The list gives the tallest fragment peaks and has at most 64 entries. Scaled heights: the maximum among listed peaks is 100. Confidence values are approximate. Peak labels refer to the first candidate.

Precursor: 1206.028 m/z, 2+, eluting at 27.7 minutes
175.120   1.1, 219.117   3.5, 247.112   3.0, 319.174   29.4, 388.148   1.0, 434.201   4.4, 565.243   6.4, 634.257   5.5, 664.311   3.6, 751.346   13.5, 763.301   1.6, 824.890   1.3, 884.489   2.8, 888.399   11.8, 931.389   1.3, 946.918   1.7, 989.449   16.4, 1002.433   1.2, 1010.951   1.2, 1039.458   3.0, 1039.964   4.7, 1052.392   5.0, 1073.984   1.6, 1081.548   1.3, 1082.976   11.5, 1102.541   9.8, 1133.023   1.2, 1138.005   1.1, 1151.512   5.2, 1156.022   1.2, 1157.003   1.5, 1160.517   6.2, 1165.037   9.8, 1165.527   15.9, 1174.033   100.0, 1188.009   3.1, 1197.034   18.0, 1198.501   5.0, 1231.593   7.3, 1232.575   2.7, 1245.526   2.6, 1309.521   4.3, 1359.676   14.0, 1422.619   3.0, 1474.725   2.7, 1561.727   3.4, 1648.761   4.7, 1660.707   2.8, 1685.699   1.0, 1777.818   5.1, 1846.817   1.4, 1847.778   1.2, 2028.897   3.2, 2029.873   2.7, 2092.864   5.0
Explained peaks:
ion	m/z
y1	175.120
a2	219.117
b2	247.112
y3	319.174
int. SGQD	388.148
y4	434.201
y5	565.243
b6	634.257
y6	664.311
y7	751.346
b7	763.301
y15++	824.890
y8	888.399
y17++	946.918
y9	989.449
y18-NH3++	1002.433
y18++	1010.951
y19++	1039.458
y19++ 13C	1039.964
b10	1052.392
y20-H2O++	1073.984
y20++	1082.976
y10	1102.541
prec-CH4SO++	1174.033
prec-H2O++	1197.034
y11	1231.593
b12-CH4SO	1245.526
b12	1309.521
y12	1359.676
b13	1422.619
y13	1474.725
y14	1561.727
y15	1648.761
b15	1660.707
y16	1777.818
b17	1846.817
b19-CH4SO	2028.897
b19	2092.864
Proposed sequence: M(ox)VSGQDESSDKEITHSVMDSGR (confident, 99%)
Chemical formula: C94H155N29O41S2
Protein match: Protein DDI1 homolog 1 (DDI1, Q8WTU0)
Residues the ladder does not order: M1-V2, S20-G21

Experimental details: The sample is from Homo sapiens. Proteolysis: trypsin. Spectra were acquired by HCD fragmentation.